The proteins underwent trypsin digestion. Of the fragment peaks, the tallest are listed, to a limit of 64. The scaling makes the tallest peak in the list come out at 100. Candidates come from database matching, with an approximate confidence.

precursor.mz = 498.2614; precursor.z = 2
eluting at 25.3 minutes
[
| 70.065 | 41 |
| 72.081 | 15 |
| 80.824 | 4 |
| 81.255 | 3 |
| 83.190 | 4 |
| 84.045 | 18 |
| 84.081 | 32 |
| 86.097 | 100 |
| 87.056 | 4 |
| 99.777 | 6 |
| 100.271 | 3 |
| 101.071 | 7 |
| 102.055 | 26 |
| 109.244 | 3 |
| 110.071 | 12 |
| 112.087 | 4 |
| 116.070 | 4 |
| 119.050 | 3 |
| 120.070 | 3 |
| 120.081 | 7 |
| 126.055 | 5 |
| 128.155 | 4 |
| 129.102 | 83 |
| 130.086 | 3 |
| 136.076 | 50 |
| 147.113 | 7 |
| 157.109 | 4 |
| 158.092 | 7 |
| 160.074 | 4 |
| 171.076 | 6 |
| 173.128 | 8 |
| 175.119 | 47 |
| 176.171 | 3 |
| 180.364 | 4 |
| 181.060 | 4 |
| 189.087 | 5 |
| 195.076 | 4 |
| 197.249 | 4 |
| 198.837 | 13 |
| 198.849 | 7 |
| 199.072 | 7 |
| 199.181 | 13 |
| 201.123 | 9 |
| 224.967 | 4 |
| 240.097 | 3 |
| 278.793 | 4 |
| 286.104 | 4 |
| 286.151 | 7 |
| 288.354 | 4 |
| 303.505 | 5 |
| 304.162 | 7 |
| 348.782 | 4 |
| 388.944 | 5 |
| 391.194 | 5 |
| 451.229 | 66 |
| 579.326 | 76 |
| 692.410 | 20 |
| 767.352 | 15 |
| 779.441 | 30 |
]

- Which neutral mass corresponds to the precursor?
  In daltons, 994.508, from (m/z − 1.00728) × 2.

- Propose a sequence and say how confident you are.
  ESSLKFER (confidence 99%)

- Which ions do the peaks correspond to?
  175.119 = y(1); 304.162 = y(2); 451.229 = y(3); 579.326 = y(4); 692.410 = y(5); 779.441 = y(6); 157.109 = y(1)-H2O; 158.092 = y(1)-NH3; 286.151 = y(2)-H2O; 199.072 = b(2)-H2O; 286.104 = b(3)-H2O; 102.055 = a(1); 189.087 = a(2); 173.128 = int SL-CO; 201.123 = int SL; 84.045 = Imm-E-H2O; 84.081 = Imm-K-NH3; 86.097 = Imm-L/I; 112.087 = Imm-R-NH3; 120.081 = Imm-F

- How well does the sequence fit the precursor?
  Referenced to the computed m/z of 498.2615, the error is -0.1 ppm.

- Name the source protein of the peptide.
  Putative programmed cell death 6-interacting protein (A0A3Q0KIV9), residues 101 to 108.

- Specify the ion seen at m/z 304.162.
  What appears at m/z 304.162 is y(2), namely the last 2 residues (ER), charge 1+.